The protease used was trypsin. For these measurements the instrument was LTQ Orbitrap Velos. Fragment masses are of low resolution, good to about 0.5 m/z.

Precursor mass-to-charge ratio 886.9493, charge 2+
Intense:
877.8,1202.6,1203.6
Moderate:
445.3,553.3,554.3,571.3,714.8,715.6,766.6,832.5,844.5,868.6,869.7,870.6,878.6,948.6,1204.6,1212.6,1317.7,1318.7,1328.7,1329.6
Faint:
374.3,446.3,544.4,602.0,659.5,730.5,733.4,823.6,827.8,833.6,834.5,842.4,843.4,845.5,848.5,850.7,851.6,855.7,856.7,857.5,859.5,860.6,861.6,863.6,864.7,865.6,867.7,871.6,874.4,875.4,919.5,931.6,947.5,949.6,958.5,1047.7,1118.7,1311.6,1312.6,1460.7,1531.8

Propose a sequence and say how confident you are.
QLAE[Methyl]DPFNNWVALNK (prob. 90%)

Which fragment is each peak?
y3 at 374.3, y4 at 445.3, y4 iso1 at 446.3, y5 at 544.4, b5-H2O or y9^2 at 553.3, b5 at 571.3, y10^2 at 602.0, y11^2 at 659.5, y6 at 730.5, y13^2 at 766.6, y7 at 844.5, parent-H2O^2 at 877.8, y8 at 958.5, y10 at 1202.6, y10 iso1 at 1203.6, b10-NH3 at 1212.6, b11-NH3 at 1311.6, b11-NH3 iso1 at 1312.6, y11 at 1317.7, y11 iso1 at 1318.7, b11 at 1328.7, b11 iso1 at 1329.6, y12 at 1460.7, y13 at 1531.8